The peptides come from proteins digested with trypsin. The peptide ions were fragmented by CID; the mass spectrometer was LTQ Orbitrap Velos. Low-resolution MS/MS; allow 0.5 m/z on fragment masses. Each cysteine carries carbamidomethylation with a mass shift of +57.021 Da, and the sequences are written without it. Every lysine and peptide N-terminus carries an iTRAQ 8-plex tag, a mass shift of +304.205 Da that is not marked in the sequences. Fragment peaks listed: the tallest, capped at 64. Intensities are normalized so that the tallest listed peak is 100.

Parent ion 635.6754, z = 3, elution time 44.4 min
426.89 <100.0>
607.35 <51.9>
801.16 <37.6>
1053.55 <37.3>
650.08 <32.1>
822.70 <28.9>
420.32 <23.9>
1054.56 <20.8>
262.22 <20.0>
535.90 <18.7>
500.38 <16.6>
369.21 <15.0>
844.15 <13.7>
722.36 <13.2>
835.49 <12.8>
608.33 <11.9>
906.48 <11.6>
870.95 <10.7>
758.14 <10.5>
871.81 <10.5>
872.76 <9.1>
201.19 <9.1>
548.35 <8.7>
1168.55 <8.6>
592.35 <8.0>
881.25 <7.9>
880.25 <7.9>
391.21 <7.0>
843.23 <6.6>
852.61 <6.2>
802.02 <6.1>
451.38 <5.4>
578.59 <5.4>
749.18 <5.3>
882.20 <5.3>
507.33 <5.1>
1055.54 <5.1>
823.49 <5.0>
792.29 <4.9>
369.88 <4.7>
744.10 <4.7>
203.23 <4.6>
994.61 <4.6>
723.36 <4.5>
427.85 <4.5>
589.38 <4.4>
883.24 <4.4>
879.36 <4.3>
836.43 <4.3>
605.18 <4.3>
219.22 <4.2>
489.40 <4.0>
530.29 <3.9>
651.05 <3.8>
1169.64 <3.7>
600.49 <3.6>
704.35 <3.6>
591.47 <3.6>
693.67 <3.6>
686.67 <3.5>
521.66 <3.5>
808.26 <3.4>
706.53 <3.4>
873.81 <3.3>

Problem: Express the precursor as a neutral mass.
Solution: 1904.004 Da, which is the difference m/z − 1.00728 multiplied by 3.

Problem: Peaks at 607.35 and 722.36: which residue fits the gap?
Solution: The step is 115.01; aspartate (D) has residue mass 115.03 and matches it.

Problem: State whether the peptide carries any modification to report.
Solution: No, nothing to report.

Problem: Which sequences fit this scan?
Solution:
1. KDFALDSEESR [0.99]

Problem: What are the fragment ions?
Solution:
mz,ion
262.22,y(2)+
369.21,b(1)++
391.21,y(3)+
426.89,b(2)++
500.38,b(3)++
535.90,b(4)++
592.35,b(5)++
607.35,y(5)+
608.33,y(5)+ 13C
650.08,b(6)++
693.67,b(7)++
704.35,y(6)-H2O+
722.36,y(6)+
723.36,y(6)+ 13C
758.14,b(8)++
822.70,b(9)++
835.49,y(7)+
836.43,y(7)+ 13C
852.61,b(2)+
906.48,y(8)+
1053.55,y(9)+
1054.56,y(9)+ 13C
1168.55,y(10)+
1169.64,y(10)+ 13C

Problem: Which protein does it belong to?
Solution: CCR4-NOT transcription complex, subunit 1 (Cnot1, G3V7M0, Rattus norvegicus), residues 1426 to 1436.

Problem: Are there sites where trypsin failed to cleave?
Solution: 1, C-terminal to K1.

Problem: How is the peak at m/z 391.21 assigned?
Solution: The ion at m/z 391.21 is y(3)+, corresponding to the last 3 residues (ESR), charge 1+.